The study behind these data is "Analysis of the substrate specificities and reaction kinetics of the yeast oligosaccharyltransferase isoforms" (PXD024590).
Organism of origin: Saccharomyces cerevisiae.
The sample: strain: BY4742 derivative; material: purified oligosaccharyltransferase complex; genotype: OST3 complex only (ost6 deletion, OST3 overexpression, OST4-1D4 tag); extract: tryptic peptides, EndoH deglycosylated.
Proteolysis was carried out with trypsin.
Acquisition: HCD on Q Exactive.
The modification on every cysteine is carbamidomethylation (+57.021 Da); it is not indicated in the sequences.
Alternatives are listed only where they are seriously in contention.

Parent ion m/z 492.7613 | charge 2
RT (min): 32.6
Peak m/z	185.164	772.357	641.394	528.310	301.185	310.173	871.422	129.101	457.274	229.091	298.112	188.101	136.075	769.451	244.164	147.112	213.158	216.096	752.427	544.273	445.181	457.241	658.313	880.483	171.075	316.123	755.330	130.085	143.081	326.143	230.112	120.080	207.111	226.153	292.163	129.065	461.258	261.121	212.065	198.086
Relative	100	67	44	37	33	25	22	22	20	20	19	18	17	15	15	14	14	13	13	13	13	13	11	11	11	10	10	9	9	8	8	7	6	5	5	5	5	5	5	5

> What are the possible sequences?
  LVNNSFYK - secure

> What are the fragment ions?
[(147.112, "y1"), (310.173, "y2"), (457.241, "y3"), (544.273, "y4"), (658.313, "y5"), (772.357, "y6"), (871.422, "y7"), (213.158, "b2"), (129.101, "y1-H2O"), (130.085, "y1-NH3"), (292.163, "y2-H2O"), (755.330, "y6-NH3"), (185.164, "a2"), (229.091, "int(NN)"), (298.112, "int(NNS-H2O)"), (316.123, "int(NNS)"), (120.080, "F immonium"), (136.075, "Y immonium")]

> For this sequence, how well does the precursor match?
The calculated m/z is 492.7611, so the error is +0.4 ppm.

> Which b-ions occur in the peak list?
b2.